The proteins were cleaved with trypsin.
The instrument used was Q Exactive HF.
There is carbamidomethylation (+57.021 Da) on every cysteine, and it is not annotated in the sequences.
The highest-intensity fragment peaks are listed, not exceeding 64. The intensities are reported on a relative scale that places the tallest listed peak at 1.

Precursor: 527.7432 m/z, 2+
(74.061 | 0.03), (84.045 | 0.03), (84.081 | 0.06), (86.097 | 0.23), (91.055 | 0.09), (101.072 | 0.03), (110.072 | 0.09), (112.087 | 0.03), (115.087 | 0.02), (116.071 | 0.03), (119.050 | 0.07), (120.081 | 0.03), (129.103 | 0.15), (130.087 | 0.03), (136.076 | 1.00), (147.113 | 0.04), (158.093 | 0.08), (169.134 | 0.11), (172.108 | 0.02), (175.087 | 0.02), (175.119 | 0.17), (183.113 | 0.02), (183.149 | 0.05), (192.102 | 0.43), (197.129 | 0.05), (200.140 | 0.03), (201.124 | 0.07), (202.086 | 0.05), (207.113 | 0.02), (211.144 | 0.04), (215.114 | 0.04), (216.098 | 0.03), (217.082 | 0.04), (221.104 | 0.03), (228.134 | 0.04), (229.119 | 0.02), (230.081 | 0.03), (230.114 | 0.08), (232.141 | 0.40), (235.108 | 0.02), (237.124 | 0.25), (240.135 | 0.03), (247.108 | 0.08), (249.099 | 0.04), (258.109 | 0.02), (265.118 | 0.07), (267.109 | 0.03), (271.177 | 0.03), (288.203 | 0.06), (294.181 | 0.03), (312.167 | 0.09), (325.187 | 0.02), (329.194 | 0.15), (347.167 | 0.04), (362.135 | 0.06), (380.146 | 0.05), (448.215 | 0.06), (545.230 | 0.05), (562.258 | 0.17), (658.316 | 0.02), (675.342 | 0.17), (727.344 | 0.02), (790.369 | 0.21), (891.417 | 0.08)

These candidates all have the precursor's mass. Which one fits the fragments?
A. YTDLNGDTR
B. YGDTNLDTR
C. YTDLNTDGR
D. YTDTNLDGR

YTDLNTDGR, option C.

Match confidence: 0.99
Identified fragments: 175.119 y1, 232.141 y2, 347.167 y3, 448.215 y4, 562.258 y5, 675.342 y6, 790.369 y7, 891.417 y8, 265.118 b2, 380.146 b3, 158.093 y1-NH3, 215.114 y2-NH3, 216.098 y4-NH3++, 545.230 y5-NH3, 658.316 y6-NH3, 247.108 b2-H2O, 362.135 b3-H2O, 237.124 a2, 200.140 LN-CO internal, 201.124 DL-CO internal, 217.082 TD internal, 228.134 LN internal, 229.119 DL internal, 74.061 immonium T, 86.097 immonium L/I, 112.087 immonium R-NH3, 136.076 immonium Y